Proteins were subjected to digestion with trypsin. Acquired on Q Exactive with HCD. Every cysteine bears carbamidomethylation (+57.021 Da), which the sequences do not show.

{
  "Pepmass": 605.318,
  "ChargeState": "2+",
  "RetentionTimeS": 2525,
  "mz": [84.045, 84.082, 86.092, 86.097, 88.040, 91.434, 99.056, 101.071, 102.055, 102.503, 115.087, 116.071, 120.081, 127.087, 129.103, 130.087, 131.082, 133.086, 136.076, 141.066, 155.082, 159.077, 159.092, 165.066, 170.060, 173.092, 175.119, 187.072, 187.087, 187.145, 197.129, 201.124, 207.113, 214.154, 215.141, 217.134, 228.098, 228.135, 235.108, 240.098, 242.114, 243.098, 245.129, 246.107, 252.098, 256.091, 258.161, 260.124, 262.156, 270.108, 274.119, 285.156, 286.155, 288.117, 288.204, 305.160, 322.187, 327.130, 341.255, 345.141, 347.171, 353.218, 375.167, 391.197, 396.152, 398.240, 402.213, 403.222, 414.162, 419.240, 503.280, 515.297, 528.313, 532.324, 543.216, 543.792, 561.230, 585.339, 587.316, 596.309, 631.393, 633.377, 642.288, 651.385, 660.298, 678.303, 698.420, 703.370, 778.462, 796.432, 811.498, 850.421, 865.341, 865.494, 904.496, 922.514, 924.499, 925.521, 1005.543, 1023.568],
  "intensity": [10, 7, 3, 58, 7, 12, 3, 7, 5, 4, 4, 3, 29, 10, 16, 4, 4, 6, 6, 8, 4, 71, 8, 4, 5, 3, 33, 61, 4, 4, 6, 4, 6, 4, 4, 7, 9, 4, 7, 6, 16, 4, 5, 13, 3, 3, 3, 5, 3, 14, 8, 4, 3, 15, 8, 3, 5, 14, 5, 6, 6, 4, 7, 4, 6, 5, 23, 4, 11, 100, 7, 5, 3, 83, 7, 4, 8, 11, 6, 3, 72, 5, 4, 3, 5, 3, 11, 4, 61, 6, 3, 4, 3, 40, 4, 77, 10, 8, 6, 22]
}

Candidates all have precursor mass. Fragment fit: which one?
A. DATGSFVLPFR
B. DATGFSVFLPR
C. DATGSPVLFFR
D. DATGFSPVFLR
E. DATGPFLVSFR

Selected: A, DATGSFVLPFR. Totals of matched b and y ions: 13 for A, 10 for B, 9 for C, 9 for D and 8 for E.

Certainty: almost certain
What each peak is: immonium L/I at 86.097 | a1+ at 88.040 | immonium F at 120.081 | internal AT-H2O at 155.082 | a2+ at 159.077 | internal AT at 173.092 | y1+ at 175.119 | b2+ at 187.072 | internal SF-CO at 207.113 | internal PF-CO at 217.134 | internal TGS-H2O at 228.098 | internal SF at 235.108 | internal PF at 245.129 | internal TGS at 246.107 | a3+ at 260.124 | b3-H2O+ at 270.108 | b3+ at 288.117 | y2-NH3+ at 305.160 | y2+ at 322.187 | b4-H2O+ at 327.130 | b4+ at 345.141 | internal GSFV at 391.197 | y3-NH3+ at 402.213 | b5-H2O+ at 414.162 | y3+ at 419.240 | y9-H2O++ at 503.280 | y4-NH3+ at 515.297 | y4+ at 532.324 | b6-H2O+ at 561.230 | parent-H2O++ at 596.309 | y5+ at 631.393 | b7-H2O+ at 660.298 | b7+ at 678.303 | y6+ at 778.462 | y7+ at 865.494 | y8-H2O+ at 904.496 | y8+ at 922.514 | y9-H2O+ at 1005.543 | y9+ at 1023.568